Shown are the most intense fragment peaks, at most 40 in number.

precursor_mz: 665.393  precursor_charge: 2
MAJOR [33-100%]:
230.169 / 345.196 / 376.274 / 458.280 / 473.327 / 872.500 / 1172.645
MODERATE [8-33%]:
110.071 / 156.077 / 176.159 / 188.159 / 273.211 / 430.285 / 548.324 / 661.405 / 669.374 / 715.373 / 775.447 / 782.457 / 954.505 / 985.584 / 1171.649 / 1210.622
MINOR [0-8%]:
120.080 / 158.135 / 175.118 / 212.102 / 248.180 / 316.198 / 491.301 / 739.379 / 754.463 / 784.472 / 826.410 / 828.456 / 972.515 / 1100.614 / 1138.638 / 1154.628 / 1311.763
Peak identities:
376.27 y1 +K[+229.1629]
491.30 y2 +D
548.32 y3 +G
661.41 y4 +L
775.45 y5 +N
872.50 y6 +P
985.58 y7 +L
345.20 b1 +[+229.1629]-D
458.28 b2 +L
669.37 b4 +PN
782.46 b5 +L
954.51 b7 +GD
430.29 a2
754.46 a5
212.10 internal PN
230.17 intact tag
Ranked matches:
- [+229.1629]-DLPNLGDK[+229.1629], probability 99%
Monoisotopic mass: 1328.7706 Da
From protein: J domain-containing protein (NEMVEDRAFT_v1g88731, A7RPA9)
Position in protein: 283-290
Species: Nematostella vectensis
Residues the ladder does not order: none

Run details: The sample originates from Nematostella vectensis. Sample details: material: decellularized mesoglea (extracellular matrix). Proteolysis was carried out with trypsin. The experiment used Q Exactive as its mass spectrometer.